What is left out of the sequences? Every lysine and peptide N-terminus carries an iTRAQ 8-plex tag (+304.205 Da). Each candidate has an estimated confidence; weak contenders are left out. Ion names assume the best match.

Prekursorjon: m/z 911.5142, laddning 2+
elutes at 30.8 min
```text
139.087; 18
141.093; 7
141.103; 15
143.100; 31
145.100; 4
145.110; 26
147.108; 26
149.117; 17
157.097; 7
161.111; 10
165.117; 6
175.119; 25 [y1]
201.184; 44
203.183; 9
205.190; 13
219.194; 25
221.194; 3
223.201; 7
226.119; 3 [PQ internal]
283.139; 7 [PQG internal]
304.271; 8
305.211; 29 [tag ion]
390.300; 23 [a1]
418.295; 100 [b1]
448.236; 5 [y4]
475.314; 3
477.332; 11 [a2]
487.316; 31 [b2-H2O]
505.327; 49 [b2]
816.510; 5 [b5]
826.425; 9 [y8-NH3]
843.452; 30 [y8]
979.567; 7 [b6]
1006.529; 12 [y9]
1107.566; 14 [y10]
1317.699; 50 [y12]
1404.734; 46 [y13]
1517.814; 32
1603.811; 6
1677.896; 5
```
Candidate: LSPITYPQGLAMAR, confident, 99%
Formula: C75[13C]7H136N21[15N]O22S
Calculated monoisotopic mass: 1821.0125 Da
Precursor mass error: +0.7 ppm
Explained intensity: 58%
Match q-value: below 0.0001
Measured neutral mass: 1821.014 Da
Order not fixed by the main ion series: P3-I4, P7-L10, A11-A13

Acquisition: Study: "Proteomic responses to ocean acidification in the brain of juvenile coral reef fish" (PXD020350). The sample material stems from Acanthochromis polyacanthus. Sample details: material: whole brain; time: juvenile, 5 weeks old; extract: protein, tryptic peptides, SCX fractionated; mixed channels: control and elevated CO2 (short-term, long-term, inter-generational) for sensitive and tolerant parental phenotypes. The enzyme used for digestion was trypsin. Analysis was carried out on Q Exactive HF.